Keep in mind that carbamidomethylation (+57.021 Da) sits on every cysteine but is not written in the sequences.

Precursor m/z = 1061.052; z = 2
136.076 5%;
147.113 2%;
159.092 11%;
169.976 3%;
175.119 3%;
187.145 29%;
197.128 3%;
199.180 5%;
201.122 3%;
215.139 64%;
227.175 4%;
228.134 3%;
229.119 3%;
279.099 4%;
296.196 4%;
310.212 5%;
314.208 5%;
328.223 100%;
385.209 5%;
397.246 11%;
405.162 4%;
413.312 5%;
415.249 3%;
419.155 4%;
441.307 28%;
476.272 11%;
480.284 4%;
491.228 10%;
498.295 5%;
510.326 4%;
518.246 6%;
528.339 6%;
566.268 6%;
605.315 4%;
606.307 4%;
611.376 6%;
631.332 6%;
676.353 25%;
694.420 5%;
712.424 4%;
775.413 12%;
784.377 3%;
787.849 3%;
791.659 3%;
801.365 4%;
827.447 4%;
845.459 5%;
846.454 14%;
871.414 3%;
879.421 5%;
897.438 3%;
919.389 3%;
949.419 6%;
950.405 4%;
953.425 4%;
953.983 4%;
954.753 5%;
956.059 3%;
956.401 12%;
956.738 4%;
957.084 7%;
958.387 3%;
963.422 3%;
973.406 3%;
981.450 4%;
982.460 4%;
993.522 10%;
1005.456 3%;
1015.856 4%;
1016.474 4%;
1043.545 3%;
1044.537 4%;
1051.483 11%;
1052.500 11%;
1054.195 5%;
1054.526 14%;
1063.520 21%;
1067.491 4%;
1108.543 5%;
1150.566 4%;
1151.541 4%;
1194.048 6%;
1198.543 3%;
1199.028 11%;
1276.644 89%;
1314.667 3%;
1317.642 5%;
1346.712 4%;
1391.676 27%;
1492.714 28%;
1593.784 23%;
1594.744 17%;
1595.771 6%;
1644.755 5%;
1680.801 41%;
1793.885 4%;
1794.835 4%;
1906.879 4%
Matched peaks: 147.113 is y1 +K, 476.272 is y4 +SLE, 605.315 is y5 +E, 676.353 is y6 +A, 775.413 is y7 +V, 846.454 is y8 +A, 993.522 is y9 +F, 1108.543 is y10 +D, 1276.644 is y12 +PA, 1391.676 is y13 +D, 1492.714 is y14 +T, 1593.784 is y15 +T, 1680.801 is y16 +S, 1793.885 is y17 +L, 897.438 is y17^2+, 953.983 is y18^2+ +L, 215.139 is b2 +TI, 328.223 is b3 +L, 441.307 is b4 +L, 528.339 is b5 +S, 845.459 is b8 +TTD, 197.128 is b2-18, 310.212 is b3-18, 510.326 is b5-18, 611.376 is b6-18, 712.424 is b7-18, 827.447 is b8-18, 187.145 is a2, 413.312 is a4, 199.180 is internal IL-28, 201.122 is internal LS, 227.175 is internal IL, 296.196 is internal LLS-18, 314.208 is internal LLS, 405.162 is internal STTD
Call: TILLSTTDPADFAVAESLEK - 0.99
Monoisotopic mass: 2120.0889 Da
Cleavages seen: 15 of 19
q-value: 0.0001
Observed mass: 2120.089 Da
Order taken from the database: T1-I2, P9-A10, S17-E19

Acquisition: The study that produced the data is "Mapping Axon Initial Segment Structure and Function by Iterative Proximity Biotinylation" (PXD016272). Sample source (organism): Rattus norvegicus. The study maps the proteome of the neuronal axon initial segment by proximity biotinylation in cultured rat hippocampal neurons. BirA* was fused to NF186, Ndel1 or Trim46 to target membrane, cytosolic and microtubule compartments, with a non-targeted mutant (NF186 lacking FIGQY) or a reversed fusion orientation as comparison. Biotinylated proteins were captured on streptavidin and quantified by spectral counts. Conditions of this sample: strain: Sprague-Dawley; material: primary hippocampal neurons; extract: streptavidin pull-down of biotinylated proteins. Digestion was done with trypsin. Note that fragmentation was by HCD.